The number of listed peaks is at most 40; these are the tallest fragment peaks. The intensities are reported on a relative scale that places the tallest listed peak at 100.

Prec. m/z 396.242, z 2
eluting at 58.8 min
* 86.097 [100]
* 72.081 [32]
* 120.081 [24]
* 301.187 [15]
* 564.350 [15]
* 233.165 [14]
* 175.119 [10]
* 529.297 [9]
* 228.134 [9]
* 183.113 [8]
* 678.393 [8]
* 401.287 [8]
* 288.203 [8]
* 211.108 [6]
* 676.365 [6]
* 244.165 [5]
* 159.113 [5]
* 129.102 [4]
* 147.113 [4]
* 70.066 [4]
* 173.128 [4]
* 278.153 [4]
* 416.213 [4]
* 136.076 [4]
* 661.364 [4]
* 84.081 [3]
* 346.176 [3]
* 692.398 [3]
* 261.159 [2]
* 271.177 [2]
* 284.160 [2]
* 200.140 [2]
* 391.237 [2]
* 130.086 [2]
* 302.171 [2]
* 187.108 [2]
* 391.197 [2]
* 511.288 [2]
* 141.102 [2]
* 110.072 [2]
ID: VAGYLLR (fairly high)
Mods: none
Molecular formula: C37H62N10O9
Monoisotopic mass: 790.4701 Da
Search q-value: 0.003
Protein match: C3H1-type domain-containing protein (LOC127371805, A0A8C4IE29)
Protein positions: 2485-2491
Taxon: Dicentrarchus labrax
Observed mass: 790.469 Da
Residues whose order the peaks leave open: V1-G3
Fragment assignments: 175.12 = y1; 288.20 = y2; 401.29 = y3; 564.35 = y4; 228.13 = b3; 391.20 = b4; 271.18 = y2-NH3; 200.14 = a3; 72.08 = immonium V; 86.10 = immonium L/I; 136.08 = immonium Y

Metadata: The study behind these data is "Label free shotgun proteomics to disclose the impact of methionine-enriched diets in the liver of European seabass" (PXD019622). The sample was taken from Dicentrarchus labrax. enzyme=trypsin. The measurements were made on Q Exactive.